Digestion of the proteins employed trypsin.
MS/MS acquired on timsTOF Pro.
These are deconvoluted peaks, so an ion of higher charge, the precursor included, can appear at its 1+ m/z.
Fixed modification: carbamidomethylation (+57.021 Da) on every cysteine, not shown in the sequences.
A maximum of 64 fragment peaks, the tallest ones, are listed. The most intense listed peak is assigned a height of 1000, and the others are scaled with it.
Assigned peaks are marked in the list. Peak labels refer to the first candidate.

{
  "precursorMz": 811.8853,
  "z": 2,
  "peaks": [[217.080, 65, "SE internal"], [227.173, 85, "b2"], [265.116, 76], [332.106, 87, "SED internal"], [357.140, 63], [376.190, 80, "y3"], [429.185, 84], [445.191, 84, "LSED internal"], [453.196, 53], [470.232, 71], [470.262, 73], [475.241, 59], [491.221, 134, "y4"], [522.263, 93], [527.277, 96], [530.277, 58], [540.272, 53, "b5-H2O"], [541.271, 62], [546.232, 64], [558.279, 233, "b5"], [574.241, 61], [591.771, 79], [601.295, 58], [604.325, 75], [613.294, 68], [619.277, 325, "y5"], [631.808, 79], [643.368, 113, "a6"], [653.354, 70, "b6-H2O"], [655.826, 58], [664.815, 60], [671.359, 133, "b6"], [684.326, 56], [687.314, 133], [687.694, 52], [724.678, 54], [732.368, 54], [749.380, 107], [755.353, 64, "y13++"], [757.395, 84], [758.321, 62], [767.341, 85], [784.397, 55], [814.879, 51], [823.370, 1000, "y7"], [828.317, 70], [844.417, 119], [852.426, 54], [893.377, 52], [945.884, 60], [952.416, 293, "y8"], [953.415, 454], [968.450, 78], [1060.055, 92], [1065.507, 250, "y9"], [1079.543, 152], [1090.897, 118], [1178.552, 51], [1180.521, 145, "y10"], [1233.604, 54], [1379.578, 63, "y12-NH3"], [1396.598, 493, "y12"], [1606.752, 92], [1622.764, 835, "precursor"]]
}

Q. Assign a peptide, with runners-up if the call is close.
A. LLSEDIEGFQDSNR, very high